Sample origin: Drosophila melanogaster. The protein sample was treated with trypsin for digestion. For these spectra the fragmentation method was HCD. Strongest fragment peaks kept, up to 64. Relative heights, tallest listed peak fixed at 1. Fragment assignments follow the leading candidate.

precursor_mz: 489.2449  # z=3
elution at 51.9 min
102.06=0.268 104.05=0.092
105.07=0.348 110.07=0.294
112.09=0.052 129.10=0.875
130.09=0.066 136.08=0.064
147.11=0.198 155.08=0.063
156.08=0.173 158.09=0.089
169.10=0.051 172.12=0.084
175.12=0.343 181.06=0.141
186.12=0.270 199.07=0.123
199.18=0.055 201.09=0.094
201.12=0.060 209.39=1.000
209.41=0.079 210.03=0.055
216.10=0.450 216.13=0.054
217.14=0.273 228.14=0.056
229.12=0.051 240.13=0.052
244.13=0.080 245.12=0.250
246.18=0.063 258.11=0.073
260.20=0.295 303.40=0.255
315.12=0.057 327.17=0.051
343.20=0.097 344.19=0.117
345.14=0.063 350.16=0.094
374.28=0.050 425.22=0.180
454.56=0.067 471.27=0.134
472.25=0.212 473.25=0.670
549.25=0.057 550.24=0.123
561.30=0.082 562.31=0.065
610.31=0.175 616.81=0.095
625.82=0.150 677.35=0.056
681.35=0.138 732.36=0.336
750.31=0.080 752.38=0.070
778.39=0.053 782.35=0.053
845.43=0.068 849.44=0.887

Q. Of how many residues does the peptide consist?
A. Residue count: 14.

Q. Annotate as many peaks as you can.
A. 175.12 = y1 +R; 473.25 = y4 +PNS; 610.31 = y5 +H; 681.35 = y6 +A; 752.38 = y7 +A; 849.44 = y8 +P; 425.22 = y8^2; 561.30 = y11^2 +SGK; 625.82 = y12^2 +E; 216.10 = b2 +SQ; 345.14 = b3 +E; 158.09 = y1-NH3; 245.12 = y2-NH3; 616.81 = y12-H2O^2; 199.07 = b2-NH3; 240.13 = internal-PAA; 102.06 = imm(E); 110.07 = imm(H); 112.09 = imm(R-NH3)

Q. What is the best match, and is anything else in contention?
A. SQESGKPAAHPNSR (confident)

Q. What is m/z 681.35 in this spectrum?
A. The ion y6 accounts for m/z 681.35: the last 6 residues (AHPNSR), charge 1+.